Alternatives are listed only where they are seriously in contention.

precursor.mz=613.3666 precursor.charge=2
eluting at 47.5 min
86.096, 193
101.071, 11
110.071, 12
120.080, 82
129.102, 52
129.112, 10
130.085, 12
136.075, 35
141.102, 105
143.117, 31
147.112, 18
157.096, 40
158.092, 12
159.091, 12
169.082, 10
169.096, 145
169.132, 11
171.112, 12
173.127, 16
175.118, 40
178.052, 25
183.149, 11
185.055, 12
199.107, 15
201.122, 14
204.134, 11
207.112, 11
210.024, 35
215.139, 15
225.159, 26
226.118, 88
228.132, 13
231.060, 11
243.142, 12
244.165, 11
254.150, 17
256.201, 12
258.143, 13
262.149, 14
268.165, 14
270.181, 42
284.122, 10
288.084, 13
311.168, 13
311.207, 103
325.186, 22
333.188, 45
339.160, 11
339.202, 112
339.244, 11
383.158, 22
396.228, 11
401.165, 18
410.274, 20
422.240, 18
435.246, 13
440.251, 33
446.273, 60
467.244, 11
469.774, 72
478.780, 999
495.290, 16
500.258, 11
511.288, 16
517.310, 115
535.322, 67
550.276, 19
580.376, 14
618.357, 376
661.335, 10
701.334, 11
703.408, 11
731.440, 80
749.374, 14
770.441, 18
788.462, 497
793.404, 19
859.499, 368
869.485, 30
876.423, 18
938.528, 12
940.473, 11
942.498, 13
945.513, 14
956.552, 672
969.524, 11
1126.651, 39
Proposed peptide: VGLPAGLTALASR - secure
Modified residues: none; Elemental formula: C54H96N16O16; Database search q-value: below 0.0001; Neutral mass: 1224.719 Da; Residues whose order the peaks leave open: none
Annotation:
* 478.780 = y10++
* 956.552 = y10
* 788.462 = y8
* 618.357 = y6
* 859.499 = y9
* 86.096 = immonium L/I
* 169.096 = int PA
* 517.310 = y5
* 339.202 = int GLPA
* 141.102 = int PA-CO
* 226.118 = int PAG
* 731.440 = y7
* 469.774 = y10-H2O++
* 535.322 = y11++
* 446.273 = y4
* 129.102 = a2
* 333.188 = y3
* 270.181 = b3
* 175.118 = y1
* 157.096 = b2
* 1126.651 = y12
* 440.251 = int PAGLT
* 143.117 = int GL-CO
* 511.288 = int PAGLTA
* 495.290 = b6
* 215.139 = int LT
* 268.165 = int GLP
* 262.149 = y2
* 158.092 = y1-NH3
* 171.112 = int GL
* 129.112 = immonium R

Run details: The specimen is from Mus musculus. Sample conditions: material: keratinocytes; genotype: Cre-inducible TurboID-MAP3K1 transgenic. Digestion enzyme: trypsin. Precursors were fragmented using HCD; instrument: Orbitrap Eclipse.